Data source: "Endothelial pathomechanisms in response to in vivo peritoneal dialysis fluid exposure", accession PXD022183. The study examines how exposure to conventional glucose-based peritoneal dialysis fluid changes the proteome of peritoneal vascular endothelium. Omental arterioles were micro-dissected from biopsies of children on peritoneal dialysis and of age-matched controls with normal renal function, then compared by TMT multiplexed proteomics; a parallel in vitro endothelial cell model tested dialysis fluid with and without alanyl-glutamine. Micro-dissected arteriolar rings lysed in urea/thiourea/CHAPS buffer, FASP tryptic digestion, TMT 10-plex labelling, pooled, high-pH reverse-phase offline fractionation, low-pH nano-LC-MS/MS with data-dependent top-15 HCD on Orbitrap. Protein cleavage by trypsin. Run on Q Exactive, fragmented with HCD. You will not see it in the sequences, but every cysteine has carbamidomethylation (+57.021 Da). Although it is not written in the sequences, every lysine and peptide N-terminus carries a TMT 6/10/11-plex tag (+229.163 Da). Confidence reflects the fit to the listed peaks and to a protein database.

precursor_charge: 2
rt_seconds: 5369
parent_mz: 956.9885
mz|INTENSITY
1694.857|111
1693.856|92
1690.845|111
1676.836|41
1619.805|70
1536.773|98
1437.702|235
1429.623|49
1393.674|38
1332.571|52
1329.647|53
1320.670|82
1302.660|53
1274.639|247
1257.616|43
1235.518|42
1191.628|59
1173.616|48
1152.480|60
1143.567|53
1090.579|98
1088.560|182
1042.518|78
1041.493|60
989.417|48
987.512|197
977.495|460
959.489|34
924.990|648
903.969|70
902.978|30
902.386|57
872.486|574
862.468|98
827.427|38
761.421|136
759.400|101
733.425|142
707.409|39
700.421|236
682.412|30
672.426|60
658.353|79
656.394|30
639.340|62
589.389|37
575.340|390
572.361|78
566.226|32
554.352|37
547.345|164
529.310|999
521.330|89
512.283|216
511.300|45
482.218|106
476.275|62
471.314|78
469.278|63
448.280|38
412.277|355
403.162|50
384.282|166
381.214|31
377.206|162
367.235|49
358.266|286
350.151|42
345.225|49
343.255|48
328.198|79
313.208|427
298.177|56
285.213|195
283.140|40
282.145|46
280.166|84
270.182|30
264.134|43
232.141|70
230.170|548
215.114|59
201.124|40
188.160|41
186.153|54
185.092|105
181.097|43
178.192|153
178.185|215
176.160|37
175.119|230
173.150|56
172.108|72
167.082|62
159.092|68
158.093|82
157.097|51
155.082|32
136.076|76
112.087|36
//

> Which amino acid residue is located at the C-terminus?
It is arginine (R).

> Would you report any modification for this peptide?
Yes, record oxidation on M1.

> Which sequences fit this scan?
M(+15.99)VYWTDITEPSIGR - 99%

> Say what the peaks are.
112.09 [Imm-R-NH3] | 136.08 [Imm-Y] | 158.09 [y1-NH3+] | 159.09 [Imm-W] | 175.12 [y1+] | 215.11 [y2-NH3+] | 230.17 [whole tag] | 232.14 [y2+] | 280.17 [internal-PSI-H2O] | 298.18 [internal-PSI] | 328.20 [y3-NH3+] | 345.23 [y3+] | 377.21 [b1+] | 403.16 [internal-WTD] | 412.28 [b2-CH4SO+] | 448.28 [a2+] | 476.28 [b2+] | 511.30 [y5-H2O+] | 512.28 [y5-NH3+] | 529.31 [y5+] | 566.23 [internal-YWTD] | 575.34 [b3-CH4SO+] | 639.34 [b3+] | 658.35 [y6+] | 759.40 [y7+] | 761.42 [b4-CH4SO+] | 862.47 [b5-CH4SO+] | 872.49 [y8+] | 924.99 [parent-CH4SO++] | 977.50 [b6-CH4SO+] | 987.51 [y9+] | 1041.49 [b6+] | 1088.56 [y10+] | 1090.58 [b7-CH4SO+] | 1191.63 [b8-CH4SO+] | 1257.62 [y11-NH3+] | 1274.64 [y11+] | 1320.67 [b9-CH4SO+] | 1437.70 [y12+] | 1536.77 [y13+]